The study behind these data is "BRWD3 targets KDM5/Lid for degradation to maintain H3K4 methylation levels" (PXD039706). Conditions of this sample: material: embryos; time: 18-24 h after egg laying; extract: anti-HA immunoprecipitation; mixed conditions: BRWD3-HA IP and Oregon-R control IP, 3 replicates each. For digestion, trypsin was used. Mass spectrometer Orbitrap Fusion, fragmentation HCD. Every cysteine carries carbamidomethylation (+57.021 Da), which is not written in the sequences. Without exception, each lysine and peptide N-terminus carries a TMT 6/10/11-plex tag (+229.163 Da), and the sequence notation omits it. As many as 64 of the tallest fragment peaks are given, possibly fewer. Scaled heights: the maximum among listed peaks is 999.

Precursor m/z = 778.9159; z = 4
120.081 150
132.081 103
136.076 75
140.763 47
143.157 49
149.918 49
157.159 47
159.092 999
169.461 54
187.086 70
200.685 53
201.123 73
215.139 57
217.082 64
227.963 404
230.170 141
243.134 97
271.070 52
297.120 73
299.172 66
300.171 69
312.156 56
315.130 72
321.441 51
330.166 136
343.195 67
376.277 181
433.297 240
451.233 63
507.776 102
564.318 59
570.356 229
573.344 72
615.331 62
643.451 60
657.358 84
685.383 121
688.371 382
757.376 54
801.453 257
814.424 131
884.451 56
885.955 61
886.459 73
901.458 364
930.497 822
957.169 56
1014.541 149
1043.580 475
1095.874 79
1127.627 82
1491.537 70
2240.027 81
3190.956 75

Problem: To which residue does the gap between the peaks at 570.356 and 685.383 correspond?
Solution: Spacing 115.027 -> aspartate (D), residue mass 115.027.

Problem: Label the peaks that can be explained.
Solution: {"376.28": "y1+", "433.30": "y2+", "570.36": "y3+", "685.38": "y4+", "343.20": "y4++", "814.42": "y5+", "901.46": "y6+", "451.23": "y6++", "1014.54": "y7+", "507.78": "y7++", "1127.63": "y8+", "564.32": "y8++", "885.96": "y14++", "573.34": "b3+", "688.37": "b4+", "801.45": "b5+", "930.50": "b6+", "1043.58": "b7+", "201.12": "internal LS", "215.14": "internal IE-CO", "217.08": "internal SE", "243.13": "internal IE", "297.12": "internal EGQ-H2O", "299.17": "internal GQL", "300.17": "internal LW", "312.16": "internal LSE-H2O", "315.13": "internal EGQ", "330.17": "internal LSE", "159.09": "imm W", "230.17": "cleaved tag", "886.46": "y14++ M+1"}

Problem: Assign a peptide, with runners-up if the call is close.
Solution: TIEDIELWLSEIEGQLLSEDHGK - almost certain

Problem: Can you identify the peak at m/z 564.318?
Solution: That's y8++ at m/z 564.318, in other words the last 8 residues (LLSEDHGK), charge 2+.

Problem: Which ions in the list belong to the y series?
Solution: y1, y2, y3, y4, y5, y6, y7, y8 and y14.

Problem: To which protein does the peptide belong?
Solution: Spectrin alpha chain (alpha-Spec, P13395), residues 689 to 711.

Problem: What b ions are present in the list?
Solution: b3, b4, b5, b6 and b7.